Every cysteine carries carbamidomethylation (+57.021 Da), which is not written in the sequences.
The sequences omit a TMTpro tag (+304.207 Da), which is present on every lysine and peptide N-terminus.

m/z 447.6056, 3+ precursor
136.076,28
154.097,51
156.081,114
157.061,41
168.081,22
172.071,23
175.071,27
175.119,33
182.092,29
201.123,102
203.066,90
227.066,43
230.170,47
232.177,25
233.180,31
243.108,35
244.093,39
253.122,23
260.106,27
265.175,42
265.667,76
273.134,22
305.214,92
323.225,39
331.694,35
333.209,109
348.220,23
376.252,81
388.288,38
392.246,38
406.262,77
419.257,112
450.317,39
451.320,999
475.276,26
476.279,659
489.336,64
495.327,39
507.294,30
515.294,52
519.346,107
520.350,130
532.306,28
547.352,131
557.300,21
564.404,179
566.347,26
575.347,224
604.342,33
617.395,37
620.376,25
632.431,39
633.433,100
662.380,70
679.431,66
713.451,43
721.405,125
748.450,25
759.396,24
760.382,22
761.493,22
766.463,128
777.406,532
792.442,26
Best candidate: NGVSDIK
Match probability: 0.99
Mods: only the fixed ones; Elemental formula: C46[13C]14H103N11[15N]4O18; Precursor error: -0.5 ppm; Intensity explained: 59%; Backbone bonds with an ion: 6 of 6; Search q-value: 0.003
What each peak is:
mz,ion
175.071,int. SD-CO
203.066,int. SD
305.214,whole tag
419.257,b1
451.320,y1
476.279,b2
547.352,a3
564.404,y2
575.347,b3
662.380,b4
679.431,y3
748.450,y4-H2O
759.396,b5-H2O
760.382,b5-NH3
766.463,y4
777.406,b5

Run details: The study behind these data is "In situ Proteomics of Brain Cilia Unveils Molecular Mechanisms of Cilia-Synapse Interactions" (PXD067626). Sample organism: Mus musculus. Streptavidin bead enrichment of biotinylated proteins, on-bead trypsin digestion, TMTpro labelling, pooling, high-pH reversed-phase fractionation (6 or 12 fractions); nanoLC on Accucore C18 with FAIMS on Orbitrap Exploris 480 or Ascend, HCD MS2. Recorded for this sample: extract: streptavidin-enriched biotinylated proteins; fraction: fraction 5. The proteins underwent trypsin digestion. The fragments were produced by HCD.